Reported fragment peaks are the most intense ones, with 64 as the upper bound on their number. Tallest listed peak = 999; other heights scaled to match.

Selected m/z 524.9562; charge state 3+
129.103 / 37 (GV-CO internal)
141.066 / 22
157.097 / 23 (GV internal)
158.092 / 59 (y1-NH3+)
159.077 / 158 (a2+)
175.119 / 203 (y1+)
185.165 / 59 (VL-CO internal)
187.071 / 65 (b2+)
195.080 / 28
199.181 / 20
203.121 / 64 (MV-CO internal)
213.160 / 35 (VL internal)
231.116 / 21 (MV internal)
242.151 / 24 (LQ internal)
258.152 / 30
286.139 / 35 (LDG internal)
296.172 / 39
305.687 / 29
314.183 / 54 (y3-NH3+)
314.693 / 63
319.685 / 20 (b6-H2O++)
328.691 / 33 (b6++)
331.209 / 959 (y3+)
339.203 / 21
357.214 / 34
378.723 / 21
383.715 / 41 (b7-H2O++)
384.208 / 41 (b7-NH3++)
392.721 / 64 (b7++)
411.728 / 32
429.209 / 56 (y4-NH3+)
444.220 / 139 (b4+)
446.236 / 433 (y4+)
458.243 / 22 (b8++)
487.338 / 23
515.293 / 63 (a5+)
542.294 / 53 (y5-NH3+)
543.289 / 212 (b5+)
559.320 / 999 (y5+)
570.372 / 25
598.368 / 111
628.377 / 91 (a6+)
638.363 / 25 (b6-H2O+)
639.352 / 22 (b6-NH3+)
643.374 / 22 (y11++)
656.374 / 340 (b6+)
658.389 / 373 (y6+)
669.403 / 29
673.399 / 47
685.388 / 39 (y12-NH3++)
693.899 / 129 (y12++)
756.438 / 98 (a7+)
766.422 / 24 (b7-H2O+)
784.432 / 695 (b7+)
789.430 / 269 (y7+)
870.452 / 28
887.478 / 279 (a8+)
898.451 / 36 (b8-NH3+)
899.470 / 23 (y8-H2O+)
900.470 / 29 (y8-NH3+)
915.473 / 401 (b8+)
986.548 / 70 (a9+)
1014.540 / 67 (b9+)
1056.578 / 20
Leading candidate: DATRVLQMVLDGVR [almost certain]
Theoretical neutral mass: 1571.8454 Da
Precursor neutral mass: 1571.847 Da

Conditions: Recorded for this sample: run type: standard. MS/MS fragmentation: HCD. Source: synthetic peptides.